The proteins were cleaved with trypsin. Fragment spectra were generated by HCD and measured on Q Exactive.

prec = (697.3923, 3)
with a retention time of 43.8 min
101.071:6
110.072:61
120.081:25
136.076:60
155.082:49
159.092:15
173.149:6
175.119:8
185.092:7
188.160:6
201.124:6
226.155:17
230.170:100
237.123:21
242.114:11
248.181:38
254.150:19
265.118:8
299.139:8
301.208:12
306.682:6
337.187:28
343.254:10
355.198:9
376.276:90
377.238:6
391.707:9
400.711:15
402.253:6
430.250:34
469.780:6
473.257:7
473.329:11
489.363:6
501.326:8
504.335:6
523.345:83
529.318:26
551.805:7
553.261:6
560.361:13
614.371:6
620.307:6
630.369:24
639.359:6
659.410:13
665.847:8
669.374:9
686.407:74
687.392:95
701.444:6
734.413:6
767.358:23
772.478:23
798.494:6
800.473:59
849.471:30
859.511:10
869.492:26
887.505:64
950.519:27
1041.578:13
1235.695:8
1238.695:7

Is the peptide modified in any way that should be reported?
Yes, a TMT 6/10/11-plex tag on the N-terminus and a TMT 6/10/11-plex tag on K15.

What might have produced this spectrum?
(+229.16)-AEVTGLSPGVTYYFK(+229.16) (99%)

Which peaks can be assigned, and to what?
230.17 -> whole tag | 687.39 -> b5 | 376.28 -> y1 | 523.35 -> y2 | 686.41 -> y3 | 887.51 -> b7 | 136.08 -> imm Y | 800.47 -> b6 | 155.08 -> PG internal | 430.25 -> b2 | 849.47 -> y4 | 950.52 -> y5 | 529.32 -> b3 | 869.49 -> b7-H2O | 120.08 -> imm F | 630.37 -> b4 | 772.48 -> a6 | 237.12 -> TY-CO internal | 254.15 -> PGV internal | 1041.58 -> b9 | 301.21 -> b1 | 242.11 -> SPG internal | 859.51 -> a7 | 669.37 -> b5-H2O | 355.20 -> GLSP internal | 501.33 -> a3 | 265.12 -> TY internal | 185.09 -> SP internal | 201.12 -> VT internal | 402.25 -> a2

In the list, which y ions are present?
y1, y2, y3, y4 and y5.

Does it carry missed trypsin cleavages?
No site was missed.

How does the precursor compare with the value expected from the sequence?
Calculated m/z: 697.3907; error: +2.4 ppm.

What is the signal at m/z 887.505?
The peak at m/z 887.505 is b7: the first 7 residues (AEVTGLS), charge 1+.